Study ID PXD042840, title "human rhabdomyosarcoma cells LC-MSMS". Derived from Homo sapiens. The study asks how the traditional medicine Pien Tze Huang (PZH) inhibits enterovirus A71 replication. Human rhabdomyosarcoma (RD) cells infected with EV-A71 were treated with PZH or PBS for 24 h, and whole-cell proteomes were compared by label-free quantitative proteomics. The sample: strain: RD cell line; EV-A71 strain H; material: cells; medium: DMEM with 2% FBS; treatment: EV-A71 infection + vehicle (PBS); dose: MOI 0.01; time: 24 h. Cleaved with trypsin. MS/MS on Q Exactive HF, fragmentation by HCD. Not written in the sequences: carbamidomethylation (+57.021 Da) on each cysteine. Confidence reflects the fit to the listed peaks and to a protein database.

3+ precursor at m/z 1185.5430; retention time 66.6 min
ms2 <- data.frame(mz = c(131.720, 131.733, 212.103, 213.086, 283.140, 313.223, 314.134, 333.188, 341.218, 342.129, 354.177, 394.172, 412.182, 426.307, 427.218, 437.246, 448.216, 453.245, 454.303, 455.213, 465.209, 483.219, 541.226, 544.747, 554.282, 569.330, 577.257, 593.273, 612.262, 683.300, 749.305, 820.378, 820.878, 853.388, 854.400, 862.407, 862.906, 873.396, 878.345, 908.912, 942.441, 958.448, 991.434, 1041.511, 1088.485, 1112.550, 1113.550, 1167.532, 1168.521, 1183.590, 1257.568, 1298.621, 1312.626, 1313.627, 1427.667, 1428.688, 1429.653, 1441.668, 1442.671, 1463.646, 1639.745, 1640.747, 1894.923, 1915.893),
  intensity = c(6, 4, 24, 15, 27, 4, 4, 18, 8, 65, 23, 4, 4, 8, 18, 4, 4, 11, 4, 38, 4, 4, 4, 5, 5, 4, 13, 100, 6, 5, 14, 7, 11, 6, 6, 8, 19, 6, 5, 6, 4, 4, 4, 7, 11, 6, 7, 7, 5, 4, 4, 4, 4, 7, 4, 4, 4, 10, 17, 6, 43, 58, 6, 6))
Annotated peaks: y11++ at 593.273, internal PDE at 342.129, y15+ 13C at 1640.747, y15+ at 1639.745, internal PDEI at 455.213, internal PNA at 283.140, internal PNAA at 354.177, y3+ at 333.188, y7+ at 749.305, y5+ at 577.257, internal PNAAV at 453.245, y10+ at 1088.485, y15++ 13C at 820.878, b4+ at 341.218, a5+ at 426.307, b11+ 13C at 1113.550, b10+ at 1041.511, b13+ 13C at 1313.627, y15++ at 820.378, y11-H2O+ at 1167.532, b11+ at 1112.550, b19+ at 1915.893, b14+ at 1463.646, y10++ at 544.747, y11-NH3+ at 1168.521, y8+ at 878.345, b13+ at 1312.626, y4+ at 448.216, y12+ at 1298.621, b5+ at 454.303, y24++ at 1257.568, b9+ at 942.441, y9+ at 991.434, b6+ at 569.330, y13+ at 1427.667, b12+ at 1183.590, a4+ at 313.223
Potential peptides:
1. LGLGIDEDEVAAEEPNAAVPDEIPPLEGDEDASR with a sodium ion in place of a proton (+21.982 Da) (unlocalised), 90%
Measured neutral mass: 3553.607 Da